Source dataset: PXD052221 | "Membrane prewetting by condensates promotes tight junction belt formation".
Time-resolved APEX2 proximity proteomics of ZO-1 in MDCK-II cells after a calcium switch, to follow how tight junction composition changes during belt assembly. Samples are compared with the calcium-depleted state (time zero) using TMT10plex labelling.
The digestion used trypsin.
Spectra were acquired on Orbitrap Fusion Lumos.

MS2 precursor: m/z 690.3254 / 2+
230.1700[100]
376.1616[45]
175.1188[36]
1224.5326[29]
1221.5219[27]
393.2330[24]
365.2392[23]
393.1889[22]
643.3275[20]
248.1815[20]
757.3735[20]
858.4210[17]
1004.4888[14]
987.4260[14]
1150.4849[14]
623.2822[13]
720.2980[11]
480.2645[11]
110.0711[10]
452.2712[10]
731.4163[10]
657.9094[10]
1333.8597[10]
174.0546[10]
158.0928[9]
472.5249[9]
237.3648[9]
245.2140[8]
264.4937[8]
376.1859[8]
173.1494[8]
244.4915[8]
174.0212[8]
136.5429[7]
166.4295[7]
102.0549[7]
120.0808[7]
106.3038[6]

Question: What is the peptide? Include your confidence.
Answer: [TMT6plex]-YSYNTEW[Dioxidation]R, 90%

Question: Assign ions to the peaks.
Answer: 175.1188 = y1, 393.1889 = y2, 623.2822 = y4, 987.4260 = y7, 393.2330 = b1, 480.2645 = b2, 643.3275 = b3, 757.3735 = b4, 858.4210 = b5, 158.0928 = y1-NH3, 376.1616 = y2-NH3, 720.2980 = y5-NH3, 365.2392 = a1, 452.2712 = a2, 102.0549 = imm(E), 230.1700 = intact tag

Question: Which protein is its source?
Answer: Transmembrane protein 43 (TMEM43, A0A8C0Z0J0), residues 174 to 181.